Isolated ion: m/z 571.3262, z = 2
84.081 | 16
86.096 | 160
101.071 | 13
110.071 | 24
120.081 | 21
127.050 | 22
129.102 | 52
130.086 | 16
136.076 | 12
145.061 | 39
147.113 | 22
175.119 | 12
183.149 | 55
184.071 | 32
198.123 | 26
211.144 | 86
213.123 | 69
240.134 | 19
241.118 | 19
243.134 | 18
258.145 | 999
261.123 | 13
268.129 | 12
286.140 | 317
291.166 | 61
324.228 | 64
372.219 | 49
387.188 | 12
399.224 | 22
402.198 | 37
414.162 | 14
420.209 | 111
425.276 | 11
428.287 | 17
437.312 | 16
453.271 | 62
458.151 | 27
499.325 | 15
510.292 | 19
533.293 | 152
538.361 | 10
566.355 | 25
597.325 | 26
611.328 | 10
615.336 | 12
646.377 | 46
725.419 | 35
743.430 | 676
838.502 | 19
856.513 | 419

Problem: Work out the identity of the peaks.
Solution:
ion	m/z
a3	258.145
y7	743.430
y8	856.513
b3	286.140
imm. L/I	86.096
y5	533.293
internal-IP	211.144
internal-IPL	324.228
internal-IP-28	183.149
y1-18	129.102
y7(2+)	372.219
y6	646.377
y7-18	725.419
internal-PLVDTA	597.325
b4	399.224
y1	147.113
y8-18	838.502
y1-17	130.086
imm. K-17	84.081
b3-18	268.129
internal-VDTA	387.188

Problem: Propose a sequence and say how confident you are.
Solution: (ac)-TAAIPLVDTAK
Estimated confidence: very strong, 99%